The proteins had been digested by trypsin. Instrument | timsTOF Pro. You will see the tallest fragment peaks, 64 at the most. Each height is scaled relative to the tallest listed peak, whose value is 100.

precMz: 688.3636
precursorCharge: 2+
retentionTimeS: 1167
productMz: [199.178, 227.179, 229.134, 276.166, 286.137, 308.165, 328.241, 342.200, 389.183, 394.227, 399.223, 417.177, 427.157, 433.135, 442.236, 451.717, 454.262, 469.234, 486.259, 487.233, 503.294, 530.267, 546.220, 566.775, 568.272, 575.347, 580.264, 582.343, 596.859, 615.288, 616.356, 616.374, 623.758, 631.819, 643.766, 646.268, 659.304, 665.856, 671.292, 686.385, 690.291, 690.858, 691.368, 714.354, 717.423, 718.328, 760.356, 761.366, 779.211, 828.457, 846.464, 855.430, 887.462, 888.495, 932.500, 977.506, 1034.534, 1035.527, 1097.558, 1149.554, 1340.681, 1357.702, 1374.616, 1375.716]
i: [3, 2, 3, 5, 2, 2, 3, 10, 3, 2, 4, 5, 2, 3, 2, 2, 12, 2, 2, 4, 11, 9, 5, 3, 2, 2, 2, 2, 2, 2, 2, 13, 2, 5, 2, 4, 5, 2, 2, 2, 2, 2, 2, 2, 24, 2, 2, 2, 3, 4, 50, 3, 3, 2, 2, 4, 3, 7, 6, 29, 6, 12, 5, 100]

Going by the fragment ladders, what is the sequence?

Precursor neutral mass is 1374.713 Da (m/z 688.3636, charge state 2+).

From a start of water plus a proton (19.018), the y ions read from the C-terminal end:
y2 276.166: +257.148 = a gap consistent with E + K, or R + T
y4 503.294: +227.128 = a gap consistent with A + R, or L/I + N, or Q + V
y5 616.374: +113.080 = L/I
y6 717.423: +101.049 = T
y7 846.464: +129.041 = E
y8 977.506: +131.042 = M
y9 1034.534: +57.028 = G
y10 1149.554: +115.020 = D
Whole peptide (MH+) minus the last y ion: 226.17 = a mass that would fit L/I + L/I

b series from the N-terminal end, starting value H+ (1.007):
b2 227.179: +226.172 = a mass that would fit L/I + L/I
b3 342.200: +115.021 = D
b4 399.223: +57.023 = G
b5 530.267: +131.044 = M
b6 659.304: +129.037 = E
b7 760.356: +101.052 = T

The steps fix {226.172}DGMETL{227.128}{257.148}, where a mass stands for residues that they leave open. Mass does not tell L from I, so L stands for either.

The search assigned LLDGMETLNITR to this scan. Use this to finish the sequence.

LL accounts for the 226.172 gap (calc. 226.168).
NI accounts for the 227.128 gap (calc. 227.127).
TR accounts for the 257.148 gap (calc. 257.149).
Peptide mass: 1374.718 Da (calculated).

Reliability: secure, 99%
Assignments: 199.178 a2+, 227.179 b2+, 276.166 y2+, 286.137 int. LDG, 342.200 b3+, 399.223 b4+, 417.177 int. LDGM, 433.135 int. DGME, 486.259 y4-NH3+, 503.294 y4+, 530.267 b5+, 566.775 y10-NH3++, 616.374 y5+, 631.819 y11++, 659.304 b6+, 717.423 y6+, 760.356 b7+, 828.457 y7-H2O+, 846.464 y7+, 855.430 b8-H2O+, 977.506 y8+, 1034.534 y9+, 1149.554 y10+, 1375.716 prec+